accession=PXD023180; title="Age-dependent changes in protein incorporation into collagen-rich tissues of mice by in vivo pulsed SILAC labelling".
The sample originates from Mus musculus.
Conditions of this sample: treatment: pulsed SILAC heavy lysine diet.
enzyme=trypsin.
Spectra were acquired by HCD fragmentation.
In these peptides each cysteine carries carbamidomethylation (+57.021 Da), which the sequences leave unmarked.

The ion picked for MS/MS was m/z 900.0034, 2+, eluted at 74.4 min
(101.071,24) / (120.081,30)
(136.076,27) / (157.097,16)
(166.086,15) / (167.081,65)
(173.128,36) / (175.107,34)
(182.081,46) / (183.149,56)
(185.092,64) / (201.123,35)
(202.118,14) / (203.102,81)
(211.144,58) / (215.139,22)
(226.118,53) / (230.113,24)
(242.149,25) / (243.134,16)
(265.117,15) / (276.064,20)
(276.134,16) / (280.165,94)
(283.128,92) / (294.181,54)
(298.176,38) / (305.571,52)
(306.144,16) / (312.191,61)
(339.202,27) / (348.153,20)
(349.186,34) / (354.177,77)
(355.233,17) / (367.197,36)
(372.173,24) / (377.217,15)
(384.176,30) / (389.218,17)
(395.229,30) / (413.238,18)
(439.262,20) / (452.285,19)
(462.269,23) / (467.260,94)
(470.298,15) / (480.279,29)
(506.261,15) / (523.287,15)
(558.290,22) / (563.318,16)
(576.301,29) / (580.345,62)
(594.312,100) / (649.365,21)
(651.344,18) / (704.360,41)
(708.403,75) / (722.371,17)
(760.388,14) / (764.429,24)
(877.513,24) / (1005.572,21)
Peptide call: SLPSLPQQLIQPLTTY 90%
Modifications: none; Elemental formula: C83H135N19O25; Calculated mass: 1797.9877 Da; Precursor error: +2.6 ppm; Matched intensity: 56%; Bonds covered: 7 of 15; Source protein: Collagen alpha-3(VI) chain (Col6a3, E9PWQ3); Species: Mus musculus; Precursor neutral mass: 1797.992 Da
Peak labels: 594.312 y5; 467.260 int(LPQQ); 280.165 b3-18; 283.128 y2; 354.177 int(PQQ); 708.403 int(PQQLIQ); 580.345 int(PQQLI); 312.191 int(PLT); 294.181 int(PLT-18); 182.081 y1; 704.360 y6-18; 298.176 b3; 173.128 a2; 367.197 b4-18; 201.123 b2; 395.229 int(PSLP); 384.176 y3; 480.279 b5-18; 576.301 y5-18; 136.076 Imm-Y; 339.202 int(LPQ); 101.071 Imm-Q; 452.285 int(LIQP); 413.238 int(PLTT); 651.344 int(PSLPQQ); 355.233 int(QLI); 722.371 y6; 265.117 y2-18; 523.287 int(PSLPQ)